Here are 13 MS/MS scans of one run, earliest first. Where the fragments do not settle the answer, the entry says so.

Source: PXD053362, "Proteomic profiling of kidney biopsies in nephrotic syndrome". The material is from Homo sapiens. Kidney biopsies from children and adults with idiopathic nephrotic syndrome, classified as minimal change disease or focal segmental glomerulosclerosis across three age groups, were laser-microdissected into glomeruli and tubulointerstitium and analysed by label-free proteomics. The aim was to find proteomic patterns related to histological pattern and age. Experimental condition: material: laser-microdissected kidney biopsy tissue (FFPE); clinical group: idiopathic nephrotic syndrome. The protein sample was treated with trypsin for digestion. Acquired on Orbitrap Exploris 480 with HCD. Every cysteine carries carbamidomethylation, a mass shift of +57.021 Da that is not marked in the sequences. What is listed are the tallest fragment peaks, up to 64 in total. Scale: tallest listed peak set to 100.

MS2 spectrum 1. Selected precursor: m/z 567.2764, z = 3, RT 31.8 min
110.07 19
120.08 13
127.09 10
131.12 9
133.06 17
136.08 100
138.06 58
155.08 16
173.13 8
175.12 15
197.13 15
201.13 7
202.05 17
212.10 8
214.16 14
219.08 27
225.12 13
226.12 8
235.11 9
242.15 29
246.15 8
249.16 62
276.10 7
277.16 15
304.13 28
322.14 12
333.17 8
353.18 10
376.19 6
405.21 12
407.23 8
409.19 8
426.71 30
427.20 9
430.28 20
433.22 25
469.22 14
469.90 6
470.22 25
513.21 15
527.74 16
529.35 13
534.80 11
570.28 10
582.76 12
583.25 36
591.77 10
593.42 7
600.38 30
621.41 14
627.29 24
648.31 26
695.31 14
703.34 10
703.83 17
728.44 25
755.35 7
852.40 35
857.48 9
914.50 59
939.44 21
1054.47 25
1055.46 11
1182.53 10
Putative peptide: YLQLQDSPQGHGNSR
Estimated probability: 99%
Runners-up: -
PTMs: none
Monoisotopic mass: 1698.8074 Da
Error: -0.0 ppm
Matched peaks: {"H immonium": 110.07, "Y immonium": 136.08, "y1": 175.12, "int(LQ-CO)": 214.16, "int(PQ)": 226.12, "int(LQ)": 242.15, "a2": 249.16, "b2": 277.16, "y3": 376.19, "b3": 405.21, "y8(2+)": 426.71, "y4": 433.22, "y9(2+)": 470.22, "y10(2+)": 527.74, "y5": 570.28, "y11-H2O(2+)": 582.76, "y11-NH3(2+)": 583.25, "y11(2+)": 591.77, "y6": 627.29, "y12(2+)": 648.31, "y13-H2O(2+)": 703.34, "y13-NH3(2+)": 703.83, "y7": 755.35, "y8": 852.40, "y9": 939.44, "y10": 1054.47, "y11": 1182.53}

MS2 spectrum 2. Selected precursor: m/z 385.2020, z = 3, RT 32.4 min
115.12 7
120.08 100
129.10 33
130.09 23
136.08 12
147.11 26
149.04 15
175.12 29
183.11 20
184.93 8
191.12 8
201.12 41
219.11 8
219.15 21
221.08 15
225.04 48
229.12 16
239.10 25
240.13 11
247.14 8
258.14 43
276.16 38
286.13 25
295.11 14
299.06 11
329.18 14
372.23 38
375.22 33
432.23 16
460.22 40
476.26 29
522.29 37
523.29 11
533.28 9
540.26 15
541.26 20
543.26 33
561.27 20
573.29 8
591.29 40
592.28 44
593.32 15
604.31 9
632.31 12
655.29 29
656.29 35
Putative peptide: KE(+14.02)GMTAFVEK
Estimated probability: 60%
Runners-up: K(+14.02)EGMTAFVEK [30%]
The peaks do not settle the modification site.
Matched peaks (best match): {"F immonium": 120.08, "y1-H2O": 129.10, "y1-NH3": 130.09, "y1": 147.11, "y2-H2O": 258.14, "y2": 276.16, "b3": 329.18, "y3": 375.22, "a4": 432.23, "b4": 460.22, "y4": 522.29, "a5": 533.28, "b5-H2O": 543.26, "b5": 561.27, "b6": 632.31}

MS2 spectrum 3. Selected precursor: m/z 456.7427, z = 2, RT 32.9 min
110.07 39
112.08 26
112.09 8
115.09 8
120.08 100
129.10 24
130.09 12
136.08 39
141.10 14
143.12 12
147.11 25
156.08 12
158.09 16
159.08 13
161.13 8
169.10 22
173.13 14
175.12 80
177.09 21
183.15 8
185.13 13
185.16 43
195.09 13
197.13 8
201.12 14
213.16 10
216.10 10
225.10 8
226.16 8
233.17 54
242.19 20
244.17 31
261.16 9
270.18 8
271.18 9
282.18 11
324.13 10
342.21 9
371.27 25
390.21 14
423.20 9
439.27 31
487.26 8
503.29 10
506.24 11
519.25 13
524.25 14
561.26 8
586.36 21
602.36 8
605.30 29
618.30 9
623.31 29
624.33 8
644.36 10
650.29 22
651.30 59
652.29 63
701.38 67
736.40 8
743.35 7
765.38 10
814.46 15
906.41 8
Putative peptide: GHEVTVLAS
Estimated probability: 99%
Runners-up: -
PTMs: none
Monoisotopic mass: 911.4712 Da
Error: -0.4 ppm
Matched peaks: {"H immonium": 110.07, "y2-H2O": 159.08, "y2": 177.09, "b2": 195.09, "b3": 324.13, "b4": 423.20, "b5-H2O": 506.24, "b5": 524.25, "b6-H2O": 605.30, "b6": 623.31, "b7": 736.40}

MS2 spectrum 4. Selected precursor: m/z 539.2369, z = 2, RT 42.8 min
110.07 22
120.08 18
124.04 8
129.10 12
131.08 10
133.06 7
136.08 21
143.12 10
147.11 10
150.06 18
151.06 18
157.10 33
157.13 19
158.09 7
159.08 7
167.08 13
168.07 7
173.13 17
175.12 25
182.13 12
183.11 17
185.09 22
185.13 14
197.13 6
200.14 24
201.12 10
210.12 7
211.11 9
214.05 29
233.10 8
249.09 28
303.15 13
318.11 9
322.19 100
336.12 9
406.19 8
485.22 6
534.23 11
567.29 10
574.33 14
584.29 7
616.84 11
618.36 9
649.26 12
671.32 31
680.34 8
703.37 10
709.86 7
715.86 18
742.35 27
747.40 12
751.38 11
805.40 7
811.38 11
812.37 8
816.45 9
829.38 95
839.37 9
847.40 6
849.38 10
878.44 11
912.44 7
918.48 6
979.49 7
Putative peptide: TM(+15.99)SASFDFR
Estimated probability: 99%
Runners-up: -
PTMs: oxidation on M2
Monoisotopic mass: 1076.4597 Da
Error: -0.4 ppm
Matched peaks: {"F immonium": 120.08, "y1-NH3": 158.09, "y1": 175.12, "b2-CH4SO": 185.09, "b2": 249.09, "b3-H2O": 318.11, "y2": 322.19, "b3": 336.12, "y7-H2O(2+)": 406.19, "y5": 671.32, "y6": 742.35, "y7-H2O": 811.38, "y7-NH3": 812.37, "y7": 829.38}

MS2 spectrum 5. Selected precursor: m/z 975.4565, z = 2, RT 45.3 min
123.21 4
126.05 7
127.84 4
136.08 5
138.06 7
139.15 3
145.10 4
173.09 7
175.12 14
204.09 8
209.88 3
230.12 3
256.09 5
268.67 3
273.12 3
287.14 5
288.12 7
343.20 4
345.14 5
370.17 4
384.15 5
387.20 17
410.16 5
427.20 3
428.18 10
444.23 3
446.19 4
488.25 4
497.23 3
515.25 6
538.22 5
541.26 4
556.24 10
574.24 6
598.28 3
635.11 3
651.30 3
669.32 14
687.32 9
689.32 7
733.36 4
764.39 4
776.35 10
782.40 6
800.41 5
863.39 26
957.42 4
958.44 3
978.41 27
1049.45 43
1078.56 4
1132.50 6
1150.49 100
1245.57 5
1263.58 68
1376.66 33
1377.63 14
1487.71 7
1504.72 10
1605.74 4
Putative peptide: TADGTQLLTADSSGGSTPDR
Estimated probability: 99%
Runners-up: -
PTMs: none
Monoisotopic mass: 1948.8974 Da
Error: +0.5 ppm
Matched peaks: {"a2": 145.10, "b2": 173.09, "y1": 175.12, "y2-NH3": 273.12, "int(GTQ)": 287.14, "b3": 288.12, "int(TQL)": 343.20, "b4": 345.14, "y3-NH3": 370.17, "y3": 387.20, "b5-H2O": 428.18, "b5": 446.19, "y4": 488.25, "b6-H2O": 556.24, "b6": 574.24, "b7-H2O": 669.32, "b7": 687.32, "y7": 689.32, "y8": 776.35, "b8-H2O": 782.40, "b8": 800.41, "y9": 863.39, "y10": 978.41, "y11": 1049.45, "y12-H2O": 1132.50, "y12": 1150.49, "y13-H2O": 1245.57, "y13": 1263.58, "y14": 1376.66, "y15-NH3": 1487.71, "y15": 1504.72}

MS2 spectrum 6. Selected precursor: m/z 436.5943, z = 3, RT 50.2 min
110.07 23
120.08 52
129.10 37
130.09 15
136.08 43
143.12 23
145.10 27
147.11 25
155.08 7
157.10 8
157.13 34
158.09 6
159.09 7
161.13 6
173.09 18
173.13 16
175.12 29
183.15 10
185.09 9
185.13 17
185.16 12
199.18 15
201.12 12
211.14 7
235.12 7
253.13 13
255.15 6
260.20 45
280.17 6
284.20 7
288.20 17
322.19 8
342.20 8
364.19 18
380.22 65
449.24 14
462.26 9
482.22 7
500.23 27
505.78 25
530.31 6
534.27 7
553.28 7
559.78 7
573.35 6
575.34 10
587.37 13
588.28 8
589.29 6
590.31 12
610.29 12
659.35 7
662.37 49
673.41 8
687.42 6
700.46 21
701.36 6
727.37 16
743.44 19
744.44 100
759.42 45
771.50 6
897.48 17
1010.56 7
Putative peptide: LAILGIHNE(+14.02)VSK
Estimated probability: 70%
Runners-up: -
Matched peaks: {"H immonium": 110.07, "y1-H2O": 129.10, "y1-NH3": 130.09, "y1": 147.11, "a2": 157.13, "b2": 185.13, "int(ILG)": 284.20, "y6(2+)": 364.19, "y8(2+)": 449.24, "y9(2+)": 505.78, "y5": 590.31, "y6": 727.37, "y8": 897.48, "y9": 1010.56}

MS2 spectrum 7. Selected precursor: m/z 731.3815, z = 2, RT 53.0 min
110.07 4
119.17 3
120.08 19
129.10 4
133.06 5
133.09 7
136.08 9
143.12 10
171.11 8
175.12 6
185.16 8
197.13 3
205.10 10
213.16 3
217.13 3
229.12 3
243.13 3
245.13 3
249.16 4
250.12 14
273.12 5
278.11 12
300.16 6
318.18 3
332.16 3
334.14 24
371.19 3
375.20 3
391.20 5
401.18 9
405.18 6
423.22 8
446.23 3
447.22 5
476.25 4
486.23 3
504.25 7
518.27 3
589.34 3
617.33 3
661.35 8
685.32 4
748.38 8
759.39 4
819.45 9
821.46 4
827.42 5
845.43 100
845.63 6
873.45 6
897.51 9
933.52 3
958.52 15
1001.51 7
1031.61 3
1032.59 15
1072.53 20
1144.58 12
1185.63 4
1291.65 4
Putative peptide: AVFGELPSGGGTVE(+14.02)K
Estimated probability: 75%
Runners-up: AVFGELPSGGGTVEK(+14.02) [10%]
The peaks do not settle the modification site.
Matched peaks (best match): {"F immonium": 120.08, "y1-H2O": 129.10, "a2": 143.12, "b2": 171.11, "int(FG)": 205.10, "int(EL)": 243.13, "int(GEL)": 300.16, "b3": 318.18, "int(FGE)": 334.14, "b4": 375.20, "y9(2+)": 423.22, "int(FGEL)": 447.22, "a5": 476.25, "b5-H2O": 486.23, "b5": 504.25, "b6": 617.33, "y7": 661.35, "y8": 748.38, "y9-H2O": 827.42, "y9": 845.43, "y10": 958.52, "y12": 1144.58, "y13": 1291.65}

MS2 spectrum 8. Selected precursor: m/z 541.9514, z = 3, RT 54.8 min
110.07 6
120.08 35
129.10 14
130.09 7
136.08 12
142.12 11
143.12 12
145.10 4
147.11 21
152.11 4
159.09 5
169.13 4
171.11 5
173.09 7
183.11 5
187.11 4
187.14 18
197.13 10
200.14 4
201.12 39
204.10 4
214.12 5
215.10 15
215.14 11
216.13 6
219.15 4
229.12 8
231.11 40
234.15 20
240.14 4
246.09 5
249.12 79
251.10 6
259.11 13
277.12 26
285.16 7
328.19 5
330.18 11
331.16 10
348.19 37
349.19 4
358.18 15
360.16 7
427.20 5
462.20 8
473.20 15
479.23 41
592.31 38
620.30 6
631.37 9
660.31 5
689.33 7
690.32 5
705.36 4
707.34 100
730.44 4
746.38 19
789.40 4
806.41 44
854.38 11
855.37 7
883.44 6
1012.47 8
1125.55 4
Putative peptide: LTAVNLEHPEMLEK
Estimated probability: 90%
Runners-up: -
PTMs: none
Monoisotopic mass: 1622.8338 Da
Error: -0.9 ppm
Matched peaks: {"H immonium": 110.07, "y1-H2O": 129.10, "y1-NH3": 130.09, "y1": 147.11, "a2": 187.14, "b2-H2O": 197.13, "b2": 215.14, "y10(2+)": 620.30, "y12(2+)": 705.36, "y6": 746.38, "y7": 883.44, "y8": 1012.47, "y9": 1125.55}

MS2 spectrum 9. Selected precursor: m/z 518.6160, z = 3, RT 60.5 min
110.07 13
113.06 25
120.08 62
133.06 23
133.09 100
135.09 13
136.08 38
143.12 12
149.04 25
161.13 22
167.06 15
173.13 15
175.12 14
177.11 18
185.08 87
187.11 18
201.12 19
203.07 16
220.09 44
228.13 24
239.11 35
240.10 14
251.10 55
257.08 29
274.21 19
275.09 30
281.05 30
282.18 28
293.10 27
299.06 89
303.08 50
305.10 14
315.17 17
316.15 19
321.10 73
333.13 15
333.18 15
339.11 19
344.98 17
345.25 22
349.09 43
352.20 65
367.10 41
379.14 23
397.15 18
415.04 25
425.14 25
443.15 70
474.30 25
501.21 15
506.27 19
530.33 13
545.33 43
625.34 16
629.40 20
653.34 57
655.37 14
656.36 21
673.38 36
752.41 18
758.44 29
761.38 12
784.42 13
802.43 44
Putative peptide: no reliable match

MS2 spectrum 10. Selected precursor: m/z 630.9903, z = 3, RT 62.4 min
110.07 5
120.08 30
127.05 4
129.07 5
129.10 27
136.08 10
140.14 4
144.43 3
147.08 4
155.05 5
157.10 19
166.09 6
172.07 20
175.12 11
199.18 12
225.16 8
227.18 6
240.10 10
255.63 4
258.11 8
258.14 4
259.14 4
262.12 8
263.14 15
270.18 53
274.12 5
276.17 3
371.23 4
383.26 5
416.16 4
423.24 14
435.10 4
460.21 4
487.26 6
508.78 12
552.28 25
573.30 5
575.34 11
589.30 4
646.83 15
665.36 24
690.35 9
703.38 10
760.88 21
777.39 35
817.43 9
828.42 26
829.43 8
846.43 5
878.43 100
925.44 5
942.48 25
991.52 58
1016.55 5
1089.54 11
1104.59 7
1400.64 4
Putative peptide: EQIDIFEGIK(+14.02)DSQAQR
Estimated probability: 50%
Runners-up: EQIDIFEGIKD(+14.02)SQAQR [35%]
The peaks do not settle the modification site.
Matched peaks (best match): {"F immonium": 120.08, "y1": 175.12, "b2-H2O": 240.10, "b2": 258.11, "y9(2+)": 508.78, "y10(2+)": 573.30, "y5": 589.30, "y11(2+)": 646.83, "y12(2+)": 703.38, "y13(2+)": 760.88, "y14(2+)": 817.43, "y7-H2O": 828.42, "y7": 846.43, "y9": 1016.55}

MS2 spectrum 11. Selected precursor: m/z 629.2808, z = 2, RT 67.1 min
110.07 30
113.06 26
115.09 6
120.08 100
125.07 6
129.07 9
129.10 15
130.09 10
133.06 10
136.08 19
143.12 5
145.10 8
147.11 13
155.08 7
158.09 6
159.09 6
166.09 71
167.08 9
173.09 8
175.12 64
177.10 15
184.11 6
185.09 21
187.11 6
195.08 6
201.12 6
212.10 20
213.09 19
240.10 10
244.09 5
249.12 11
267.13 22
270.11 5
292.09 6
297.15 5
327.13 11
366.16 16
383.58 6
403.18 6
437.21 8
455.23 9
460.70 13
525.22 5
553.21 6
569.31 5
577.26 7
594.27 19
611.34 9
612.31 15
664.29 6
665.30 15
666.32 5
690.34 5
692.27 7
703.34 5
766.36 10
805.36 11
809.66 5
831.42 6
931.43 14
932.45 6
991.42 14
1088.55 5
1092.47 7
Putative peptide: DPNPMHIDATF
Estimated probability: 99%
Runners-up: -
PTMs: none
Monoisotopic mass: 1256.5496 Da
Error: -2.0 ppm
Matched peaks: {"H immonium": 110.07, "F immonium": 120.08, "int(AT-CO)": 145.10, "int(AT-H2O)": 155.08, "y1": 166.09, "int(AT)": 173.09, "int(PN-CO)": 184.11, "a2": 185.09, "b2-H2O": 195.08, "int(PN)": 212.10, "b2": 213.09, "y2-H2O": 249.12, "y2": 267.13, "b3": 327.13, "int(PMH)": 366.16, "b7(2+)": 403.18, "int(HIDA)": 437.21, "b8(2+)": 460.70, "int(PMHID)": 594.27, "a6": 664.29, "int(PMHIDA)": 665.30, "int(PNPMHI)": 690.34, "b6": 692.27, "y6": 703.34, "b7": 805.36, "y8": 931.43, "b9": 991.42, "b10": 1092.47}

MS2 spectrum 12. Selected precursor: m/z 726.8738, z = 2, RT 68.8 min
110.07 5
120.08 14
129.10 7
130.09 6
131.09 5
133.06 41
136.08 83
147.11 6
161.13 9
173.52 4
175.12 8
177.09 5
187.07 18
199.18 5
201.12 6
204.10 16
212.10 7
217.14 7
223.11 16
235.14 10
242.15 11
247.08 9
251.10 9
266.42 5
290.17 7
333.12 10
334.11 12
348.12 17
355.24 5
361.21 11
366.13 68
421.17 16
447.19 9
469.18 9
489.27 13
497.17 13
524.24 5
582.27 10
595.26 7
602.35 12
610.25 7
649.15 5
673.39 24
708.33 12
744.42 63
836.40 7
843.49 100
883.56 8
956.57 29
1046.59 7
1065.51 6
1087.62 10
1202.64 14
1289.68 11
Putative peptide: YSDMIVAAIQAE(+14.02)K
Estimated probability: 90%
Runners-up: -
PTMs: methylation on E12
Monoisotopic mass: 1451.7330 Da
Error: +0.0 ppm
Matched peaks: {"y1-H2O": 129.10, "y1-NH3": 130.09, "Y immonium": 136.08, "y1": 147.11, "a2": 223.11, "int(IQ)": 242.15, "int(DM)": 247.08, "b2": 251.10, "y2": 290.17, "int(SDM)": 334.11, "b3-H2O": 348.12, "int(IVAA)": 355.24, "y3": 361.21, "b3": 366.13, "int(SDMI)": 447.19, "a4": 469.18, "y4": 489.27, "b4": 497.17, "y5": 602.35, "b5": 610.25, "y6": 673.39, "y7": 744.42, "y8": 843.49, "y9": 956.57, "y10": 1087.62, "y11": 1202.64, "y12": 1289.68}

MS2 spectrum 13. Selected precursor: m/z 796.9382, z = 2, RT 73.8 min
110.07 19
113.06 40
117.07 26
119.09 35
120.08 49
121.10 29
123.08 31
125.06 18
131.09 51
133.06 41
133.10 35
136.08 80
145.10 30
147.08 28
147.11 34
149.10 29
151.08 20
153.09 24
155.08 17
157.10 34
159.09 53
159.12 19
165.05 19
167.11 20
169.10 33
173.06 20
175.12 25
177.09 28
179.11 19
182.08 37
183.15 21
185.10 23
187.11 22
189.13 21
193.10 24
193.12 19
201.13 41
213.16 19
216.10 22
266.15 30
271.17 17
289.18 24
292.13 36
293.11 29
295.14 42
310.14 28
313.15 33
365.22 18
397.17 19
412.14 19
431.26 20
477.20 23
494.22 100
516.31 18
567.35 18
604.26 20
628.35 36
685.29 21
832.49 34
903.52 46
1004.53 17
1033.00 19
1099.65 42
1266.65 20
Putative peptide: APPAPALTLAPVPSQY
Estimated probability: 99%
Runners-up: -
PTMs: none
Monoisotopic mass: 1591.8610 Da
Error: +0.5 ppm
Matched peaks: {"Y immonium": 136.08, "b2": 169.10, "y1": 182.08, "b3": 266.15, "y2-H2O": 292.13, "y2-NH3": 293.11, "int(PSQ-H2O)": 295.14, "y2": 310.14, "int(PSQ)": 313.15, "int(APVP)": 365.22, "y3": 397.17, "y4-NH3": 477.20, "y4": 494.22, "int(PALTLA)": 567.35, "b9": 832.49, "b10": 903.52, "b12": 1099.65}